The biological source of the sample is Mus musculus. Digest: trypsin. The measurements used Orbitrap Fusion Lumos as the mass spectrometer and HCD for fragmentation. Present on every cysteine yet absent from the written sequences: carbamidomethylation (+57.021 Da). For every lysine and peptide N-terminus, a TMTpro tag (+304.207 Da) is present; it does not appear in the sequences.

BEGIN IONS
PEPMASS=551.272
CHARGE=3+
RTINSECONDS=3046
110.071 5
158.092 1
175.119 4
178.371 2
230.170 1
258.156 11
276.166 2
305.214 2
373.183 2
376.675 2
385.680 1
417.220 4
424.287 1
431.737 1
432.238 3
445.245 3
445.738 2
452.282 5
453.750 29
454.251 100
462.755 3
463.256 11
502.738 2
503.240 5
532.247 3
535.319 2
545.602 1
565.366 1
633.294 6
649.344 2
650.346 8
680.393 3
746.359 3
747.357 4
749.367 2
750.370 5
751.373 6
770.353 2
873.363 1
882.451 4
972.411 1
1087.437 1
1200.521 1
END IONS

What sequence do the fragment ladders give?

Precursor neutral mass is 1650.794 Da (m/z 551.272, charge state 3+).

Starting from water plus a proton (19.018), the y series reads from the C-terminus:
y1 175.119: +156.101 = R
y3 417.220: +242.101 = a gap that may be N + Q (this step gives no order)
y4 532.247: +115.027 = D
y5 633.294: +101.047 = T
y6 770.353: +137.059 = H
y8 972.411: +202.058 = a gap that may be A + M, or D + S (this step gives no order)
y9 1087.437: +115.026 = D
y10 1200.521: +113.084 = L/I
Between the last y ion and the whole peptide (MH+): 451.28 = F with the terminal +304.21

b ions: N-terminus first, starting mass one proton (1.007):
b1 452.282: +451.275 = F with the terminal +304.21
b2 565.366: +113.084 = L/I
b3 680.393: +115.027 = D
b5 882.451: +202.058 = a gap that may be A + M, or D + S (this step gives no order)

These steps get as far as FLD<202.058>HTD<242.101>R, leaving the gaps open. Read L as L or I.

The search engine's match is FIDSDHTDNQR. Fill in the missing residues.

Gap 202.058 -> SD (202.059)
Gap 242.101 -> NQ (242.102)
Calculated mass 1650.792 Da; observed 1650.794 Da.

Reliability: confident, 99%
Labelled peaks: 633.294: y5; 452.282: b1; 110.071: imm. H; 175.119: y1; 882.451: b5; 417.220: y3; 680.393: b3; 532.247: y4; 770.353: y6; 376.675: y6-H2O++; 305.214: intact tag; 1087.437: y9; 385.680: y6++; 972.411: y8; 1200.521: y10; 565.366: b2; 158.092: y1-NH3; 424.287: a1